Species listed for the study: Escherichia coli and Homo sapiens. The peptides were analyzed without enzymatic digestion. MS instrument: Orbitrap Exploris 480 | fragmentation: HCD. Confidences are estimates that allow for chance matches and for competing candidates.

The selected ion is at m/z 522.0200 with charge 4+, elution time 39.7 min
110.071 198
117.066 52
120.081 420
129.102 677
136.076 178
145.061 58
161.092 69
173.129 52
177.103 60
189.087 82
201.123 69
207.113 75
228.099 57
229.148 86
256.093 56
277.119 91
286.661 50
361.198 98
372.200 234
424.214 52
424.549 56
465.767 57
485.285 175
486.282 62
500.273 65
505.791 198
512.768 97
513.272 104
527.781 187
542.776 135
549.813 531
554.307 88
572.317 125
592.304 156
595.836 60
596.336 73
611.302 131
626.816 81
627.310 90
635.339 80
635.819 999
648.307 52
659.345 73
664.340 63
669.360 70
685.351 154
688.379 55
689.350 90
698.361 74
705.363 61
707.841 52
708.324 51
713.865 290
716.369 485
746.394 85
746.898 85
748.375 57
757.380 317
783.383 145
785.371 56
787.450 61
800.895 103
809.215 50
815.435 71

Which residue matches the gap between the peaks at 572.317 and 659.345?
Observed 87.028, residue mass 87.032, matched to serine (S).

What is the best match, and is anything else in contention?
SRQLSSGVSEIRHTADRW - 99%

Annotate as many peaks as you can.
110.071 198 Imm-H
117.066 52 int SG-CO
120.081 420 n/a
129.102 677 n/a
136.076 178 n/a
145.061 58 int SG
161.092 69 n/a
173.129 52 int LS-CO
177.103 60 n/a
189.087 82 n/a
201.123 69 int LS
207.113 75 n/a
228.099 57 n/a
229.148 86 n/a
256.093 56 n/a
277.119 91 n/a
286.661 50 b(5)^2
361.198 98 y(2)
372.200 234 b(3)
424.214 52 y(10)^3
424.549 56 y(10)^3 13C
465.767 57 n/a
485.285 175 b(4)
486.282 62 n/a
500.273 65 n/a
505.791 198 n/a
512.768 97 n/a
513.272 104 n/a
527.781 187 y(8)^2
542.776 135 n/a
549.813 531 n/a
554.307 88 b(5)-H2O
572.317 125 b(5)
592.304 156 y(9)^2
595.836 60 n/a
596.336 73 n/a
611.302 131 n/a
626.816 81 y(10)-H2O^2
627.310 90 y(10)-NH3^2
635.339 80 n/a
635.819 999 y(10)^2
648.307 52 y(5)
659.345 73 b(6)
664.340 63 n/a
669.360 70 n/a
685.351 154 y(11)^2
688.379 55 a(7)
689.350 90 n/a
698.361 74 b(7)-H2O
705.363 61 n/a
707.841 52 n/a
708.324 51 n/a
713.865 290 y(12)^2
716.369 485 b(7)
746.394 85 n/a
746.898 85 n/a
748.375 57 y(13)-H2O^2
757.380 317 y(13)^2
783.383 145 n/a
785.371 56 y(6)
787.450 61 n/a
800.895 103 y(14)^2
809.215 50 n/a
815.435 71 b(8)